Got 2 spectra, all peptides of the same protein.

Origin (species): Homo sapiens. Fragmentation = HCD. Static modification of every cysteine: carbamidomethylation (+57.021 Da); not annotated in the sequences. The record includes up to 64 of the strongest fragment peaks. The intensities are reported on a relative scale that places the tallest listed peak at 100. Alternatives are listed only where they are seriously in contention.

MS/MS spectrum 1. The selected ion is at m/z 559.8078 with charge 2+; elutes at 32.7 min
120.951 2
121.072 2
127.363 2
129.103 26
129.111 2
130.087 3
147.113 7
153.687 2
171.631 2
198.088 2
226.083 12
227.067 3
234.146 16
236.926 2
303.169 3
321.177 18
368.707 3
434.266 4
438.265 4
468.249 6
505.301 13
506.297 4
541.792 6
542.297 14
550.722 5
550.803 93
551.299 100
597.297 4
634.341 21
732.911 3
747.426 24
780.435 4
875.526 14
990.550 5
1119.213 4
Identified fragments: y1-H2O (129.10), y1-NH3 (130.09), y1 (147.11), b2-H2O (226.08), b2-NH3 (227.07), y2 (234.15), y3-H2O (303.17), y3 (321.18), y4 (434.27), y8++ (438.27), b4-NH3 (468.25), y5 (505.30), p-H2O++ (550.80), p-NH3++ (551.30), b5-NH3 (597.30), y6 (634.34), y7 (747.43), b7-H2O (780.44), y8 (875.53), y9 (990.55)
Top candidate: QDKIEALSSK
How sure: near certain, 99%

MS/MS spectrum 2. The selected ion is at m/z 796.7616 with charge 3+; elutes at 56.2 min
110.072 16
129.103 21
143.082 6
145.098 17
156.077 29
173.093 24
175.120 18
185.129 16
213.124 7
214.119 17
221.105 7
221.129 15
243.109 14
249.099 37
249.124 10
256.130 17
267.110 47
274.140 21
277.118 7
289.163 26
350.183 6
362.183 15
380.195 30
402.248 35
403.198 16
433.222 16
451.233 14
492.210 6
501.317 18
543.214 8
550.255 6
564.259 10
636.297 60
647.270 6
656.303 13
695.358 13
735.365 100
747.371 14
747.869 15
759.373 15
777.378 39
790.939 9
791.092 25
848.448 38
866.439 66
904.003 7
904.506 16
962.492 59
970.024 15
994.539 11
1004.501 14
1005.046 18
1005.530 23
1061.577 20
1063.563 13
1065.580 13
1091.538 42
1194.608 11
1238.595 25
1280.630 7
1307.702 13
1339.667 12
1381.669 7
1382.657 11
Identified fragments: H immonium (110.07), y1 (156.08), y2 (243.11), b2-H2O (249.10), SSV-H2O internal (256.13), b2 (267.11), SSV internal (274.14), b3-H2O (362.18), b3 (380.20), b4-H2O (433.22), b4 (451.23), y5 (543.21), b5-H2O (564.26), y6 (656.30), b6 (695.36), p-NH3+++ (791.09), y8 (866.44), y17++ (904.00), y9 (994.54), y19++ (1005.05), y20++ (1061.58), b10-H2O (1063.56), y10 (1065.58), y11 (1194.61), y12 (1307.70)
Top candidate: EHLAMLLSSVLEAKPLLGDQSH
How sure: near certain, 99%

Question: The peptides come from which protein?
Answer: TNF receptor-associated factor 2 (TRAF2, Q12933).

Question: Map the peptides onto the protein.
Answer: EHLAMLLSSVLEAKPLLGDQSH (242-263), QDKIEALSSK (311-320).

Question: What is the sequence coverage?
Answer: Of the 501 residues in the protein, the peptides cover 32, or 6%.